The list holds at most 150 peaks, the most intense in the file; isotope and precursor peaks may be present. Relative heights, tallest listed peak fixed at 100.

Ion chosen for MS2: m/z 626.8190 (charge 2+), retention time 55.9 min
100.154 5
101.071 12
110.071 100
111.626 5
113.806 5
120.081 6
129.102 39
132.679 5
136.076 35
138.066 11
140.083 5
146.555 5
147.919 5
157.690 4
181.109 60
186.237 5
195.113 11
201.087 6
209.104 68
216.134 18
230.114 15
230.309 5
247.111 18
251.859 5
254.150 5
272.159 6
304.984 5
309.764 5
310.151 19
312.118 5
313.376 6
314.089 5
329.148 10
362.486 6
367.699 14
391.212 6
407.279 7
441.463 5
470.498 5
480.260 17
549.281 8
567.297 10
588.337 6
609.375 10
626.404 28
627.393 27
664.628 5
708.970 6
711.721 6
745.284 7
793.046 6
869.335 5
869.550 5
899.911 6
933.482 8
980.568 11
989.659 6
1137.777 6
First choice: HATVASKTQYF (98%)
Molecular formula: C57H85N15O17 | Calculated monoisotopic mass: 1251.6248 Da | Mass error: -1.1 ppm | Intensity explained: 53% | Bonds covered: 5 of 10 | Observed mass: 1251.623 Da
Explained peaks:
imm. H 110.071
b2 209.104
a2 181.109
imm. Y 136.076
b3 310.151
internal SK 216.134
b5 480.260
internal TQ 230.114
imm. Q 101.071
b6 567.297
y2 329.148
b6-H2O 549.281
b4-H2O 391.212
internal ATV 272.159
imm. F 120.081
internal ATV-H2O 254.150

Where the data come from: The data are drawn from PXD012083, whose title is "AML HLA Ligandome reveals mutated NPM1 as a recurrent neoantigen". Organism: Homo sapiens. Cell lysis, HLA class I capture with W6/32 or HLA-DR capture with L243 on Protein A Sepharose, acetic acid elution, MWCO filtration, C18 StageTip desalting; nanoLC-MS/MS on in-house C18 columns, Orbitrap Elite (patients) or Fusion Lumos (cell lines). Sample conditions: material: peripheral blood mononuclear cells; clinical group: acute myeloid leukemia; extract: HLA-bound peptides (immunoprecipitation). Sample preparation did not include digestion with a protease. Fragmented using HCD.